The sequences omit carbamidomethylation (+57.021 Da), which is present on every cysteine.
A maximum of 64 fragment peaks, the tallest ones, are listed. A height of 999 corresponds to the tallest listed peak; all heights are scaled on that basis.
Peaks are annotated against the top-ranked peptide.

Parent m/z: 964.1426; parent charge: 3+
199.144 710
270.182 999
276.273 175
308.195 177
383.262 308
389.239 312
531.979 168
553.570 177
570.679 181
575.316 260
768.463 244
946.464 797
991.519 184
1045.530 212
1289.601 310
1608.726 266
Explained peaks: b3+ 270.182, y7+ 946.464, b2+ 199.144, y3+ 389.239, y10+ 1289.601, b4+ 383.262, y13+ 1608.726, y4+ 575.316, y8+ 1045.530
First choice: VVAIIDIDCAVLDGFDEVDQQWLEK, 0.90
Mods: only the fixed ones; Theoretical neutral mass: 2889.4106 Da; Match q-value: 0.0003; Neutral mass: 2889.406 Da; Residues whose order the peaks leave open: I5-L12, D13-F15, D16-E17, D19-Q21, L23-K25

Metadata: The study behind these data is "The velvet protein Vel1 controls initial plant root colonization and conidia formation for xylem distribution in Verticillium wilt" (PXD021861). Source organism: Verticillium dahliae JR2. Recorded for this sample: strain: JR2; material: mycelium; medium: potato dextrose medium; time: 72 h growth; extract: GFP-Trap affinity pull-down. Protease for the digest: trypsin. These spectra were measured on Q Exactive HF. Fragments with a clear isotope pattern were recalculated as singly charged ions.